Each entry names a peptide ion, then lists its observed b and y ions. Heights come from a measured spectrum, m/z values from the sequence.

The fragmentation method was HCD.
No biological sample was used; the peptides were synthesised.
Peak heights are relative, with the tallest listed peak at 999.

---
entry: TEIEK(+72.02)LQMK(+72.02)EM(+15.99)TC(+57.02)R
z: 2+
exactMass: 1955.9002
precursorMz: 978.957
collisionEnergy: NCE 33
mz: [175.119, 231.098, 344.182, 473.224, 673.340, 786.424, 914.483]
intensity: [305, 999, 331, 183, 216, 93, 73]
assignment: ["y1", "b2", "b3", "b4", "b5", "b6", "b7"]

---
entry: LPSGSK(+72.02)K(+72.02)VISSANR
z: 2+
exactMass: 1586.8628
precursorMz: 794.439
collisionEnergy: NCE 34
mz: [175.119, 211.144, 289.162, 298.176, 355.198, 360.199, 442.230, 447.231, 534.263, 573.828, 642.346, 647.347, 689.370, 737.897, 746.416, 842.462, 941.530, 946.532, 1054.614, 1146.648, 1233.680, 1290.701, 1377.733, 1474.786]
intensity: [290, 210, 60, 104, 78, 85, 47, 242, 782, 55, 49, 726, 31, 995, 787, 103, 161, 705, 46, 327, 241, 544, 999, 134]
assignment: ["y1", "b2", "y2", "b3", "b4", "y3", "b5", "y4", "y5", "y9++", "b6", "y6", "y12++", "y13++", "y7", "b7", "b8", "y8", "b9", "y9", "y10", "y11", "y12", "y13"]

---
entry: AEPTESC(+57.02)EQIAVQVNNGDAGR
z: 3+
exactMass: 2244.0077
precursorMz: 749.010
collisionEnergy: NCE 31
mz: [175.119, 201.087, 232.140, 238.117, 303.178, 399.187, 465.723, 475.226, 515.257, 528.230, 550.776, 589.269, 607.318, 615.262, 703.312, 775.293, 802.380, 904.335, 930.439, 974.445, 1029.507, 1032.394, 1100.544, 1145.478, 1213.628, 1216.515, 1315.583, 1341.687]
intensity: [755, 596, 81, 21, 368, 47, 72, 146, 41, 87, 33, 376, 151, 67, 809, 109, 999, 37, 699, 120, 268, 194, 305, 167, 7, 151, 13, 21]
assignment: ["y1", "b2", "y2", "y5++", "y3", "b4", "y9++", "y5", "y10++", "b5", "y11++", "y6", "y12++", "b6", "y7", "b7", "y8", "b8", "y9", "y18++", "y10", "b9", "y11", "b10", "y12", "b11", "b12", "y13"]